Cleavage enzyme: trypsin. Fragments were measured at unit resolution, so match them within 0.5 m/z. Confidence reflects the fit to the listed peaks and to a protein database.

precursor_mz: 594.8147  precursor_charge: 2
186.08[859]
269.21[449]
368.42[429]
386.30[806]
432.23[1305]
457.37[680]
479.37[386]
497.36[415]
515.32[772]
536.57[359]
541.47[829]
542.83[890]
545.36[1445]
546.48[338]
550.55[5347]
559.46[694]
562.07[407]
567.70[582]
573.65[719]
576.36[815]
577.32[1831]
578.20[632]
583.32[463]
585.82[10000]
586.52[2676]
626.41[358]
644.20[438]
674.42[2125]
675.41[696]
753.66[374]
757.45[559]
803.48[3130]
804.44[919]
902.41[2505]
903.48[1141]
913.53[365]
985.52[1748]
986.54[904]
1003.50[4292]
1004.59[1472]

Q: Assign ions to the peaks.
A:
y4 432.23
y5 545.36
y6 674.42
y7 803.48
y8 902.41
y9 1003.50
b2 186.08
b4 386.30
b5 515.32
b7 757.45
b8 913.53
b8^2+ 457.37
b10^2+ 550.55
y9-18 985.52
b3-18 269.21
b5-18 497.36
b6-18 626.41
b10-18^2+ 541.47
precursor-18^2+ 585.82
y5 13C 546.48
y6 13C 675.41
y7 13C 804.44
y8 13C 903.48
y9 13C 1004.59

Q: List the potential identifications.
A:
- GKTVEEIRGEA, confident

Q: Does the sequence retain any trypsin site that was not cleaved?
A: 2, after K2 and R8.

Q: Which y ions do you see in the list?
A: y4, y5, y6, y7, y8 and y9.

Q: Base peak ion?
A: The annotation at m/z 585.82 is precursor-18^2+, which stands for the whole peptide after loss of water.

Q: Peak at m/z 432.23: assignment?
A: It is y4 at m/z 432.23: the last 4 residues (RGEA), charge 1+.